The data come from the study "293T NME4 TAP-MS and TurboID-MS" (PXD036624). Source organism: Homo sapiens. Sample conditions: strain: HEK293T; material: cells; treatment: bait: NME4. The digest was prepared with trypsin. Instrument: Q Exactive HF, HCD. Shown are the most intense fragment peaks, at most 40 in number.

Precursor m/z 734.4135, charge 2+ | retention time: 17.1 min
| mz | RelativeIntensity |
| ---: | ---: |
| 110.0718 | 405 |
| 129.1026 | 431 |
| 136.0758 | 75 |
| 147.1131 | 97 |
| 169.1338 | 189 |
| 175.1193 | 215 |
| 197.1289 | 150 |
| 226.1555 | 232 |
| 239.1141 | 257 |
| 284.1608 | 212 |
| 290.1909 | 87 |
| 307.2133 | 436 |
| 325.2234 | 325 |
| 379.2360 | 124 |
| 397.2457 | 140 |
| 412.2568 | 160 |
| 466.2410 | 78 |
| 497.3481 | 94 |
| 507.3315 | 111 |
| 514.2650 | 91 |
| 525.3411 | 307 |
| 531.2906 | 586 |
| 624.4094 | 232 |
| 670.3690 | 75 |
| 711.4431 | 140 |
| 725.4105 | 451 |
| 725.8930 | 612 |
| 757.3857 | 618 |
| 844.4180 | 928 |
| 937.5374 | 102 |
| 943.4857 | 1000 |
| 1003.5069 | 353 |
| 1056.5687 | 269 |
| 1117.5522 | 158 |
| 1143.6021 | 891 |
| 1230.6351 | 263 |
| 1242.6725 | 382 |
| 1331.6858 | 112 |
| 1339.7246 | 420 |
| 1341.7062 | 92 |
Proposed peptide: KPVSIVSPEPGTTR (0.99)
Elemental formula: C64H110N18O21
Intensity explained: 74%
Taxon: Homo sapiens
Measured neutral mass: 1466.812 Da
Explained peaks: 943.4857 = y9, 844.4180 = y8, 1143.6021 = y11, 757.3857 = y7, 531.2906 = y5, 725.4105 = prec-H2O 2+, 307.2133 = b3-H2O, 1339.7246 = y13, 1242.6725 = y12, 325.2234 = b3, 525.3411 = b5, 1056.5687 = y10, 226.1555 = b2, 624.4094 = b6, 175.1193 = y1, 284.1608 = int(PVS), 169.1338 = int(PV-CO), 412.2568 = b4, 197.1289 = int(PV), 397.2457 = int(PVSI), 711.4431 = b7, 507.3315 = b5-H2O, 937.5374 = b9, 497.3481 = a5, 514.2650 = y5-NH3, 670.3690 = y13 2+